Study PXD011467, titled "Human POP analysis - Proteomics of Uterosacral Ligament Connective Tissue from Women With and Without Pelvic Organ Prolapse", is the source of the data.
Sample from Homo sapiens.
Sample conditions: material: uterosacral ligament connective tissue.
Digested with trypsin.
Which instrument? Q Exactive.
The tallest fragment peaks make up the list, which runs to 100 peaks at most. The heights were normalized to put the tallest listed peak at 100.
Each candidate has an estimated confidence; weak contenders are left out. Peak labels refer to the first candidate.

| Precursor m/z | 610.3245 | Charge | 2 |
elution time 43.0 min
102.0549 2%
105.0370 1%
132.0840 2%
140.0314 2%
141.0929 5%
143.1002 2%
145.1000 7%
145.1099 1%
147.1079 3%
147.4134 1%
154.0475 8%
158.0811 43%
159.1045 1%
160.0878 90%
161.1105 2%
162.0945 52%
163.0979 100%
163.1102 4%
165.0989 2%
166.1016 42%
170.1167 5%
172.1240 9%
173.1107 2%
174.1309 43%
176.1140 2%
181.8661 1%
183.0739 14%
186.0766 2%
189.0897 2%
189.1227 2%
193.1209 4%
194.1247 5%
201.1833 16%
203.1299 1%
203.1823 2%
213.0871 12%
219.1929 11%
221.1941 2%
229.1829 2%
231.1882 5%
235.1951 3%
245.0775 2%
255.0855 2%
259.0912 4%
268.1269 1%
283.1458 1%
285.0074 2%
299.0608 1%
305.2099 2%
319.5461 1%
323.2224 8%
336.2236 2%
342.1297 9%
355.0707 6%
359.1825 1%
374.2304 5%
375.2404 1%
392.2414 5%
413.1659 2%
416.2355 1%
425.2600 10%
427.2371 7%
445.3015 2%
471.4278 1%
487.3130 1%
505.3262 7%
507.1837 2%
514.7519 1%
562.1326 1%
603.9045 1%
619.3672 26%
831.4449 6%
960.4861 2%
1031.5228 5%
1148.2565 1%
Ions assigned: 189.1227: y2 +VA; 392.2414: b1 +[+304.2054]-S; 505.3262: b2 +I; 619.3672: b3 +N; 831.4449: b5 +PD; 960.4861: b6 +E; 1031.5228: b7 +A; 487.3130: b2-H2O; 102.0549: E immonium; 305.2099: intact tag
Top candidate: [+304.2054]-SINPDEAVA, 70%